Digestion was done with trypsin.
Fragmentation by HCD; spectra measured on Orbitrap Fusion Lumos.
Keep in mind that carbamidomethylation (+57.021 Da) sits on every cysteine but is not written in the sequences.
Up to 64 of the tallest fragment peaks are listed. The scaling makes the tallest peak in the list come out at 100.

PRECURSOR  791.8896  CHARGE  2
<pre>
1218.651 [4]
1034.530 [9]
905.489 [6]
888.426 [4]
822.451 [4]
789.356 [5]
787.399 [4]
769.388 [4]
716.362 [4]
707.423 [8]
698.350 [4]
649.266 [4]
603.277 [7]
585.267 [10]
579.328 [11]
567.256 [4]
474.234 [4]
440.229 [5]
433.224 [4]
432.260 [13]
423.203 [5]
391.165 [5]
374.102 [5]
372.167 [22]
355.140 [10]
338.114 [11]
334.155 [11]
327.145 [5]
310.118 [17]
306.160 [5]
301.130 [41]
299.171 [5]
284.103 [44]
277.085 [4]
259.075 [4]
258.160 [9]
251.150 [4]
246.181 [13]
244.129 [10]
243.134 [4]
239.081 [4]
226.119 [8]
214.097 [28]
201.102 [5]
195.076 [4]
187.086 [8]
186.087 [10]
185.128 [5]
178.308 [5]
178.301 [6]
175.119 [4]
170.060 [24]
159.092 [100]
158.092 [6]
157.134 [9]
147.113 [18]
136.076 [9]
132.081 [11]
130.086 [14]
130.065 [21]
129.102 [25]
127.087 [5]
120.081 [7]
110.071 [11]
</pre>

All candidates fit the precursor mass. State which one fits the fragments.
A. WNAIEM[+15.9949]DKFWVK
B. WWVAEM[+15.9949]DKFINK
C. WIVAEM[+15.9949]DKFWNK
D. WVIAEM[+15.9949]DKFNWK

A, sequence WNAIEM[+15.9949]DKFWVK. b and y ions with a match: 8 for A, 1 for B, 1 for C and 1 for D.

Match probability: 0.99
Identified fragments: 120.08 -> imm(F), 129.10 -> y1-H2O, 130.09 -> y1-NH3, 147.11 -> y1, 157.13 -> int. AI-CO, 158.09 -> int. NA-CO, 159.09 -> imm(W), 185.13 -> int. AI, 186.09 -> int. NA, 243.13 -> int. IE, 244.13 -> int. DK, 246.18 -> y2, 259.08 -> int. EM[+15.9949]-H2O, 277.09 -> int. EM[+15.9949], 284.10 -> b2-NH3, 299.17 -> int. NAI, 301.13 -> b2, 306.16 -> int. FW-CO, 334.16 -> int. FW, 355.14 -> b3-NH3, 372.17 -> b3, 391.17 -> int. M[+15.9949]DK, 432.26 -> y3, 433.22 -> int. FWV, 567.26 -> b9-H2O++, 579.33 -> y4, 707.42 -> y5, 822.45 -> y6, 905.49 -> y7-CH4SO, 1034.53 -> y8-CH4SO, 1218.65 -> y10-CH4SO